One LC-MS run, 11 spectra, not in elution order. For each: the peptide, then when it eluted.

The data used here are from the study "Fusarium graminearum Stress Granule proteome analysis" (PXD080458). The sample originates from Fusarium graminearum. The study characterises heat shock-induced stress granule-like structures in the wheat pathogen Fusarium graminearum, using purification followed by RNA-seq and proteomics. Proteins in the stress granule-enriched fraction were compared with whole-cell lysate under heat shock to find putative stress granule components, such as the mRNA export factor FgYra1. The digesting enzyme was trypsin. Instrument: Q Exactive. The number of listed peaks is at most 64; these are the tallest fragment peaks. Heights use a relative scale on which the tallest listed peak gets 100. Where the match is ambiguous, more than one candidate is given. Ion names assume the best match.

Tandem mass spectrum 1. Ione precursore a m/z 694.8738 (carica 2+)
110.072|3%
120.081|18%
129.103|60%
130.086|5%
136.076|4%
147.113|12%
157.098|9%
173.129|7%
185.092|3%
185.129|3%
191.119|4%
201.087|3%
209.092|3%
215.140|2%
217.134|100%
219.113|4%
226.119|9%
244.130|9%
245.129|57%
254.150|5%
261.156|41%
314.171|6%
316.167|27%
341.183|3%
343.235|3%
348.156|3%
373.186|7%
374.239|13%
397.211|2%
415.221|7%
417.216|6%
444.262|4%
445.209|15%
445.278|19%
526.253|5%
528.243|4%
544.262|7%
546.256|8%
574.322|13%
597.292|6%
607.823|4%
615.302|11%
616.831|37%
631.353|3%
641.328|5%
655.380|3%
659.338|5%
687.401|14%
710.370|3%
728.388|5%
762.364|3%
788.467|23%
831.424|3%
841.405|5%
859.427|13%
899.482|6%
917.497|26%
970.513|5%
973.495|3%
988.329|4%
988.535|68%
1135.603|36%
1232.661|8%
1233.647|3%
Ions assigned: 147.113 [y1 +K], 261.156 [y2 +N], 374.239 [y3 +I], 445.278 [y4 +A], 574.322 [y5 +E], 687.401 [y6 +L], 917.497 [y8 +ET], 988.535 [y9 +A], 1135.603 [y10 +F], 1232.661 [y11 +P], 616.831 [y11++], 157.098 [b2 +GV], 254.150 [b3 +P], 130.086 [y1-NH3], 244.130 [y2-NH3], 899.482 [y8-H2O], 607.823 [y11-H2O++], 129.103 [a2], 185.129 [AI internal], 191.119 [FA-CO internal], 201.087 [AE internal], 215.140 [TL internal], 217.134 [PF-CO internal], 219.113 [FA internal], 245.129 [PF internal], 314.171 [LEA internal], 316.167 [PFA internal], 348.156 [FAE internal], 415.221 [AETL internal], 445.209 [PFAE internal], 546.256 [PFAET internal], 659.338 [PFAETL internal], 120.081 [imm(F)]
Peptide call: GVPFAETLEAINK
Match probability: 99%
Elution time: 52.4 minutes

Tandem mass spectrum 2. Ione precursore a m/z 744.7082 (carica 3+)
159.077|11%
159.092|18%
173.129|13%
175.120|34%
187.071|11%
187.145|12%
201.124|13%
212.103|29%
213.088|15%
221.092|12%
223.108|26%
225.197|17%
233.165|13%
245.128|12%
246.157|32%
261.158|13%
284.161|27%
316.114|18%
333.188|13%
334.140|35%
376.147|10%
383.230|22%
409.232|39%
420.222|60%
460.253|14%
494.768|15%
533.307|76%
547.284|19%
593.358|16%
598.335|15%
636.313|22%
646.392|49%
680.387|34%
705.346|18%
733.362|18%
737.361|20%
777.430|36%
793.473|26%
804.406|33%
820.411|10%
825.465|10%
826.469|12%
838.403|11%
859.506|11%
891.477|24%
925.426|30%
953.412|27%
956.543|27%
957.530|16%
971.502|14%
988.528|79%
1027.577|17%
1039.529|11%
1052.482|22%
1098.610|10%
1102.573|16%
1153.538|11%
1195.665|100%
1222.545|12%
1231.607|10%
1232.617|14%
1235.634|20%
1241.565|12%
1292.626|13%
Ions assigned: 175.120 [y1 +R], 409.232 [y3 +PH], 593.358 [y5 +AL], 680.387 [y6 +S], 793.473 [y7 +L], 956.543 [y8 +Y], 1027.577 [y9 +A], 1098.610 [y10 +A], 1195.665 [y11 +P], 598.335 [y11++], 187.071 [b2 +AD], 334.140 [b3 +F], 159.077 [a2], 316.114 [AED internal]
Peptide call: ADFLAEDFQPAAYLSALPHR
Match probability: 99%
Elution time: 63.1 minutes

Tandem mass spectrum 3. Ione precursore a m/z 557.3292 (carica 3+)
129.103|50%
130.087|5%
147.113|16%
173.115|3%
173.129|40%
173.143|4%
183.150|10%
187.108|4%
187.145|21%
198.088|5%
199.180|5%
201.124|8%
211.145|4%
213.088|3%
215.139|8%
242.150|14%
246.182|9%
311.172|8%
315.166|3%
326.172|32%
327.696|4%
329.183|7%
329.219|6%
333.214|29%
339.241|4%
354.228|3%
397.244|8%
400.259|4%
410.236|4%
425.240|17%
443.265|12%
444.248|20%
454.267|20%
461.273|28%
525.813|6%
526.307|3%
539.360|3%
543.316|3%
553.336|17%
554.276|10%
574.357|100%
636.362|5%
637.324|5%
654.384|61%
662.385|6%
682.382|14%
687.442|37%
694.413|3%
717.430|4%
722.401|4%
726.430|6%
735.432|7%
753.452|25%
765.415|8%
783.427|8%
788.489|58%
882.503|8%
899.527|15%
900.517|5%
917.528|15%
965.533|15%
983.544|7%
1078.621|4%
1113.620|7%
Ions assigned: 147.113 [y1 +K], 246.182 [y2 +V], 333.214 [y3 +S], 461.273 [y4 +Q], 574.357 [y5 +I], 687.442 [y6 +I], 788.489 [y7 +T], 917.528 [y8 +E], 735.432 [y13++], 201.124 [b2 +SI], 329.219 [b3 +K], 539.360 [b5 +PL], 654.384 [b6 +D], 327.696 [b6++], 753.452 [b7 +V], 882.503 [b8 +E], 983.544 [b9 +T], 129.103 [y1-H2O], 130.087 [y1-NH3], 443.265 [y4-H2O], 444.248 [y4-NH3], 899.527 [y8-H2O], 1113.620 [y10-H2O], 662.385 [y12-H2O++], 726.430 [y13-H2O++], 965.533 [b9-H2O], 1078.621 [b10-H2O], 173.129 [a2], 183.150 [PL-CO internal], 187.108 [SV internal], 187.145 [TI-CO internal], 211.145 [PL internal], 215.139 [TI internal], 242.150 [IQ internal], 311.172 [IQS-H2O internal], 315.166 [QSV internal], 326.172 [PLD internal], 329.183 [IQS internal], 339.241 [IKP internal], 425.240 [PLDV internal], 454.267 [KPLD internal]
Peptide call: SIKPLDVETIIQSVK
Match probability: 99%
Elution time: 57.2 minutes

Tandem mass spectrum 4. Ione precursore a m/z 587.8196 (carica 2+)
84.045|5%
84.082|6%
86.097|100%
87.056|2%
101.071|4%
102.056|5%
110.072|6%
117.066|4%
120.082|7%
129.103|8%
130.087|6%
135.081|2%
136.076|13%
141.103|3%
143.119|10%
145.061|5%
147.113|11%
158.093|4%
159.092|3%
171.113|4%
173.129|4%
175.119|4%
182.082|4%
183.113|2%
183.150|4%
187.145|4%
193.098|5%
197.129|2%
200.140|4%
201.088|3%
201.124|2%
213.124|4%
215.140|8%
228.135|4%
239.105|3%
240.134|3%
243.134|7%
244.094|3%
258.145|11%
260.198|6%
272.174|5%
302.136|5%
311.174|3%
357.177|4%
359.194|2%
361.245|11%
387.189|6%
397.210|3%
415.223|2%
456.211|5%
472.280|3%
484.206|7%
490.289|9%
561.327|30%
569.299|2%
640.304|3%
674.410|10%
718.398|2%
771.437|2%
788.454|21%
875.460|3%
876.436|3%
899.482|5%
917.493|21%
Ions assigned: 147.113 [y1 +K], 260.198 [y2 +L], 361.245 [y3 +T], 490.289 [y4 +E], 561.327 [y5 +A], 674.410 [y6 +I], 788.454 [y7 +N], 917.493 [y8 +E], 145.061 [b2 +SG], 258.145 [b3 +L], 387.189 [b4 +E], 129.103 [y1-H2O], 130.087 [y1-NH3], 472.280 [y4-H2O], 899.482 [y8-H2O], 240.134 [b3-H2O], 484.206 [b5-NH3], 117.066 [a2], 359.194 [a4], 143.119 [GL-CO internal], 171.113 [GL internal], 187.145 [TL-CO internal], 197.129 [TL-H2O internal], 200.140 [NI-CO internal], 201.088 [AE internal], 215.140 [TL internal], 228.135 [NI internal], 243.134 [LE internal], 244.094 [EN internal], 302.136 [AET internal], 357.177 [LEN internal], 415.223 [IAET internal], 84.045 [imm(E-H2O)], 84.082 [imm(K-NH3)], 86.097 [imm(L/I)], 87.056 [imm(N)], 102.056 [imm(E)]
Peptide call: SGLENIAETLK
Match probability: 99%
Elution time: 44.3 minutes

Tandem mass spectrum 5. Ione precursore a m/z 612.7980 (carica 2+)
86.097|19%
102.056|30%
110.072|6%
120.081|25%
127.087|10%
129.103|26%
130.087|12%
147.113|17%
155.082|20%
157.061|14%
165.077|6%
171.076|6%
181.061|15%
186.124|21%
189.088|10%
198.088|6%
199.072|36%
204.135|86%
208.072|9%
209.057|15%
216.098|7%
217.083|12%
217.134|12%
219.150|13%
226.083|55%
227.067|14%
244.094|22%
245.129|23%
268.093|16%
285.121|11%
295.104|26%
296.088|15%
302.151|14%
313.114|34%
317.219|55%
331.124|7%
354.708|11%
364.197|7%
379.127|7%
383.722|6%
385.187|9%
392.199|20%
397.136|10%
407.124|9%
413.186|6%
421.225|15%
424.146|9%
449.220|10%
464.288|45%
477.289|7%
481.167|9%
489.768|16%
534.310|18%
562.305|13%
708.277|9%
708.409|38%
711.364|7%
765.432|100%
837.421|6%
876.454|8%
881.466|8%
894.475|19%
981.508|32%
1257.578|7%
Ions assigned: 147.113 [y1 +K], 204.135 [y2 +G], 317.219 [y3 +L], 464.288 [y4 +F], 708.409 [y6 +PF], 354.708 [y6++], 765.432 [y7 +G], 894.475 [y8 +E], 981.508 [y9 +S], 244.094 [b2 +EN], 331.124 [b3 +S], 129.103 [y1-H2O], 130.087 [y1-NH3], 186.124 [y2-H2O], 226.083 [b2-H2O], 227.067 [b2-NH3], 313.114 [b3-H2O], 102.056 [a1], 216.098 [a2], 127.087 [GP-CO internal], 155.082 [GP internal], 189.088 [SE-CO internal], 199.072 [SE-H2O internal], 217.083 [SE internal], 217.134 [PF-CO internal], 245.129 [PF internal], 302.151 [GPF internal], 392.199 [PFF internal], 449.220 [GPFF internal], 562.305 [PFFLG internal], 86.097 [imm(L/I)], 120.081 [imm(F)]
Peptide call: ENSEGPFFLGK
Match probability: 99%
Elution time: 44.7 minutes

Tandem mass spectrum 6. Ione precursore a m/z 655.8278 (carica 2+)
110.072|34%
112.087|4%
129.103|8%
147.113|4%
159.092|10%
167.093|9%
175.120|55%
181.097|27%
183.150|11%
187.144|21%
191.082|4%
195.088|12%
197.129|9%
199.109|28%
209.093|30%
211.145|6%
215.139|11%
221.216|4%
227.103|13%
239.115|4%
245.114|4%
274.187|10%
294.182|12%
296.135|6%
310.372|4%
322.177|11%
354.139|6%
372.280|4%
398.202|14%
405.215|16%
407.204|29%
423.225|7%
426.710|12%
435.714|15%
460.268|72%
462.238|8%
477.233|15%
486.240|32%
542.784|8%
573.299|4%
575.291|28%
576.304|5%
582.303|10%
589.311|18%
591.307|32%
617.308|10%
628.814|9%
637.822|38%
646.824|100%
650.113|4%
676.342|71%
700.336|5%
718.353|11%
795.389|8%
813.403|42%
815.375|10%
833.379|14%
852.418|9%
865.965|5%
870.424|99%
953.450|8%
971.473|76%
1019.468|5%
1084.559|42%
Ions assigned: 175.120 [y1 +R], 274.187 [y2 +V], 460.268 [y3 +W], 575.291 [y4 +D], 676.342 [y5 +T], 813.403 [y6 +H], 407.204 [y6++], 870.424 [y7 +G], 435.714 [y7++], 971.473 [y8 +T], 486.240 [y8++], 1084.559 [y9 +L], 542.784 [y9++], 591.307 [y10++ +P], 227.103 [b2 +EP], 795.389 [y6-H2O], 398.202 [y6-H2O++], 852.418 [y7-H2O], 426.710 [y7-H2O++], 477.233 [y8-H2O++], 582.303 [y10-H2O++], 209.093 [b2-H2O], 322.177 [b3-H2O], 423.225 [b4-H2O], 617.308 [b6-H2O], 718.353 [b7-H2O], 833.379 [b8-H2O], 1019.468 [b9-H2O], 199.109 [a2], 646.824 [parent-H2O++], 167.093 [GH-CO internal], 183.150 [PL-CO internal], 187.144 [LT-CO internal], 195.088 [GH internal], 197.129 [LT-H2O internal], 211.145 [PL internal], 215.139 [LT internal], 239.115 [HT internal], 296.135 [TGH internal], 354.139 [HTD internal], 110.072 [imm(H)], 112.087 [imm(R-NH3)], 159.092 [imm(W)]
Peptide call: EPLTGHTDWVR
Match probability: 99%
Elution time: 31.2 minutes

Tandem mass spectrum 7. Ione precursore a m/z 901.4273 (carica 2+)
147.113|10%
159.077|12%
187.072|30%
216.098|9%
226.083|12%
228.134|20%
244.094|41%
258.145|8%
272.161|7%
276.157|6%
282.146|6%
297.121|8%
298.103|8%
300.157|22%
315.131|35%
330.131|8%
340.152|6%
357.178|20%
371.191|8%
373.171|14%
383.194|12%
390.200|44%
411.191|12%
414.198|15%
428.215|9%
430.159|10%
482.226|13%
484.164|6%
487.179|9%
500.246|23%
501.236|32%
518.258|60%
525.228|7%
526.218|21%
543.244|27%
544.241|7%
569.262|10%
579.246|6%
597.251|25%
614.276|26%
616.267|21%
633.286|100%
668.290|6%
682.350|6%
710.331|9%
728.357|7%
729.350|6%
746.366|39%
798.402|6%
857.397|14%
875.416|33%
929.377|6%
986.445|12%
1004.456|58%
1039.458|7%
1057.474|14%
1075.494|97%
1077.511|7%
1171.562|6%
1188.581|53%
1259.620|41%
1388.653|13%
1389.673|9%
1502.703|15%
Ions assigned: 147.113 [y1 +K], 276.157 [y2 +E], 390.200 [y3 +N], 518.258 [y4 +Q], 633.286 [y5 +D], 746.366 [y6 +L], 875.416 [y7 +E], 1004.456 [y8 +E], 1075.494 [y9 +A], 1188.581 [y10 +L], 1259.620 [y11 +A], 1388.653 [y12 +E], 1502.703 [y13 +N], 187.072 [b2 +DA], 300.157 [b3 +L], 414.198 [b4 +N], 543.244 [b5 +E], 614.276 [b6 +A], 798.402 [b8 +LA], 258.145 [y2-H2O], 373.171 [y3-NH3], 500.246 [y4-H2O], 501.236 [y4-NH3], 728.357 [y6-H2O], 729.350 [y6-NH3], 857.397 [y7-H2O], 986.445 [y8-H2O], 1057.474 [y9-H2O], 1171.562 [y10-NH3], 282.146 [b3-H2O], 525.228 [b5-H2O], 526.218 [b5-NH3], 597.251 [b6-NH3], 710.331 [b7-NH3], 1039.458 [b10-NH3], 159.077 [a2], 272.161 [a3], 216.098 [NE-CO internal], 226.083 [NE-H2O internal], 228.134 [LN internal], 244.094 [NE internal], 297.121 [NEA-H2O internal], 315.131 [NEA internal], 330.131 [AEE internal], 357.178 [LNE internal], 428.215 [ALNE internal], 487.179 [DQNE internal]
Peptide call: DALNEALAEELDQNEK
Match probability: 99%
Elution time: 46.0 minutes

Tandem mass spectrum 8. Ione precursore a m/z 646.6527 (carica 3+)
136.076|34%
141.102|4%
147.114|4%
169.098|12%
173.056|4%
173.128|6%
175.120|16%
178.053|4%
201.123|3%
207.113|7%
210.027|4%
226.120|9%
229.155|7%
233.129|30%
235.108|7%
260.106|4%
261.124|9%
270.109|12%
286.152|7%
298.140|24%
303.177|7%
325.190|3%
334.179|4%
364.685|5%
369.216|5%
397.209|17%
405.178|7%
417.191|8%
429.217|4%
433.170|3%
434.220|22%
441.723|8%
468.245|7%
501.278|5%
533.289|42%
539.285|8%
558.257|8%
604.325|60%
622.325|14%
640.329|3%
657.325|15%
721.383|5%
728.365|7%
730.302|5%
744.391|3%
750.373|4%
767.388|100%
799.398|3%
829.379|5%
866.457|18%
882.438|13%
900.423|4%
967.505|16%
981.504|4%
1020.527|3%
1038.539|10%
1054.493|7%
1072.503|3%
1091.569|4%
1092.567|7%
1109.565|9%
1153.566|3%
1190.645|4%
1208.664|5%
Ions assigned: 175.120 [y1 +R], 303.177 [y2 +Q], 434.220 [y3 +M], 533.289 [y4 +V], 604.325 [y5 +A], 767.388 [y6 +Y], 866.457 [y7 +V], 967.505 [y8 +T], 1038.539 [y9 +A], 1109.565 [y10 +A], 1208.664 [y11 +V], 173.056 [b2 +GD], 270.109 [b3 +P], 433.170 [b4 +Y], 730.302 [b7 +PAE], 829.379 [b8 +V], 900.423 [b9 +A], 1072.503 [b11 +AT], 286.152 [y2-NH3], 417.191 [y3-NH3], 750.373 [y6-NH3], 1020.527 [y9-H2O], 1091.569 [y10-H2O], 1092.567 [y10-NH3], 1190.645 [y11-H2O], 744.391 [y14-H2O++], 1054.493 [b11-H2O], 1153.566 [b12-H2O], 405.178 [a4], 141.102 [PA-CO internal], 169.098 [PA internal], 173.128 [TV-CO internal], 201.123 [TV internal], 207.113 [YA-CO internal], 233.129 [PY-CO internal], 235.108 [YA internal], 260.106 [MQ internal], 261.124 [PY internal], 298.140 [PAE internal], 334.179 [VYA internal], 397.209 [PAEV internal], 429.217 [PYPA internal], 468.245 [PAEVA internal], 539.285 [PAEVAA internal], 558.257 [PYPAE internal], 657.325 [PYPAEV internal], 136.076 [imm(Y)]
Peptide call: GDPYPAEVAATVYAVMQR
Match probability: 99%
Elution time: 66.2 minutes

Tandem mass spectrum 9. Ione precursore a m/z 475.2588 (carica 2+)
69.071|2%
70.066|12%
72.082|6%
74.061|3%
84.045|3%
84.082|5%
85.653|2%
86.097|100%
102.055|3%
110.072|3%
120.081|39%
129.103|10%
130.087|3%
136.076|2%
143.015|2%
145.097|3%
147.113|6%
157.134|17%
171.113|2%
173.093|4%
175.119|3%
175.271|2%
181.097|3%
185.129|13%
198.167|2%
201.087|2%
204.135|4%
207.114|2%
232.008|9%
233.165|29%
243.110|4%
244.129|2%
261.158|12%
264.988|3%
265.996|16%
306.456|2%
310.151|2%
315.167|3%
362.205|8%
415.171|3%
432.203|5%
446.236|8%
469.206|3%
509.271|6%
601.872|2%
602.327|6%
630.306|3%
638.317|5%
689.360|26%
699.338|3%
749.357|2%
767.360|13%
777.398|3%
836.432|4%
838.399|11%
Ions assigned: 147.113 [y1 +K], 204.135 [y2 +G], 446.236 [y4 +NQ], 602.327 [y6 +GV], 689.360 [y7 +S], 836.432 [y8 +F], 261.158 [b2 +LF], 129.103 [y1-H2O], 130.087 [y1-NH3], 315.167 [y3-NH3], 233.165 [a2], 243.110 [NQ internal], 244.129 [SGV internal], 72.082 [imm(V)], 84.045 [imm(Q-NH3)], 84.082 [imm(K-NH3)], 86.097 [imm(L/I)], 120.081 [imm(F)]
Peptide call: LFSGVNQGK
Match probability: 99%
Elution time: 24.2 minutes

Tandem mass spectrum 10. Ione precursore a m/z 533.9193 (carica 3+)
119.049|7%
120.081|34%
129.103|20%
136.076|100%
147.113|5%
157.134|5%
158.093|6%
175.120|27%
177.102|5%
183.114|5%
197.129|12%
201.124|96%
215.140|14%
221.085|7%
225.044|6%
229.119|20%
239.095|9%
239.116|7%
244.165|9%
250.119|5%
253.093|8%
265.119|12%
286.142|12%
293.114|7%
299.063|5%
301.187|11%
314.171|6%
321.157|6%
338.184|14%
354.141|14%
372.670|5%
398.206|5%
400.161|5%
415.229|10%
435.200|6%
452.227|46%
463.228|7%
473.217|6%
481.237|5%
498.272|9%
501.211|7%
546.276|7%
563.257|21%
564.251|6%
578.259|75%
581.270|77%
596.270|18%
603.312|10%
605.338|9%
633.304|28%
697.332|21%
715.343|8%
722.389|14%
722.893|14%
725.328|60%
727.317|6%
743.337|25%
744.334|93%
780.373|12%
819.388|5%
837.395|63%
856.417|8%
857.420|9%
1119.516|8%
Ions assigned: 175.120 [y1 +R], 338.184 [y2 +Y], 452.227 [y3 +N], 581.270 [y4 +E], 744.334 [y5 +Y], 372.670 [y5++], 857.420 [y6 +L], 1119.516 [y8 +DF], 481.237 [b4], 596.270 [b5 +D], 743.337 [b6 +F], 856.417 [b7 +L], 158.093 [y1-NH3], 321.157 [y2-NH3], 435.200 [y3-NH3], 563.257 [y4-H2O], 463.228 [b4-H2O], 578.259 [b5-H2O], 725.328 [b6-H2O], 215.140 [a2], 715.343 [a6], 239.116 [TH internal], 253.093 [HD internal], 265.119 [YE-CO internal], 293.114 [YE internal], 354.141 [THD internal], 400.161 [HDF internal], 501.211 [THDF internal], 120.081 [imm(F)], 136.076 [imm(Y)]
Peptide call: EITHDFLYENYR
Match probability: 99%
Elution time: 39.3 minutes

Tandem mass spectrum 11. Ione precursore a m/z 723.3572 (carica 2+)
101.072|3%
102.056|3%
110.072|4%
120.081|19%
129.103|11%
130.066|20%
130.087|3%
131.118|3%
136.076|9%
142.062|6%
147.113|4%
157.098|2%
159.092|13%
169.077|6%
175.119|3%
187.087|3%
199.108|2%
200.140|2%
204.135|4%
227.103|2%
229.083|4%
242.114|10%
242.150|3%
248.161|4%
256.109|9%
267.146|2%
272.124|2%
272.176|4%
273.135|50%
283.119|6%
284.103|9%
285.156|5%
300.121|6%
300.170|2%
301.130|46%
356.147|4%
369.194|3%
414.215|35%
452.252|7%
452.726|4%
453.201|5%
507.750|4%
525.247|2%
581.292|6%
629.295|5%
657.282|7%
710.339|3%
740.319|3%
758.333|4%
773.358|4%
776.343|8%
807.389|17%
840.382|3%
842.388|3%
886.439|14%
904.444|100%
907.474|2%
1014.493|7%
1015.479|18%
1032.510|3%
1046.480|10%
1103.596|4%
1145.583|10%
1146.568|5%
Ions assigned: 147.113 [y1 +K], 248.161 [y2 +T], 452.252 [y4 +GF], 581.292 [y5 +E], 710.339 [y6 +E], 807.389 [y7 +P], 904.444 [y8 +P], 452.726 [y8++], 1032.510 [y9 +Q], 1145.583 [y10 +L], 301.130 [b2 +NW], 414.215 [b3 +L], 129.103 [y1-H2O], 130.087 [y1-NH3], 886.439 [y8-H2O], 1014.493 [y9-H2O], 1015.479 [y9-NH3], 507.750 [y9-H2O++], 283.119 [b2-H2O], 284.103 [b2-NH3], 525.247 [b4-NH3], 273.135 [a2], 199.108 [PE-CO internal], 227.103 [PE internal], 242.150 [LQ internal], 272.176 [WL-CO internal], 300.170 [WL internal], 356.147 [PEE internal], 453.201 [PPEE internal], 101.072 [imm(Q)], 102.056 [imm(E)], 120.081 [imm(F)], 159.092 [imm(W)]
Peptide call: NWLQPPEEGFTK
Match probability: 99%
Elution time: 45.8 minutes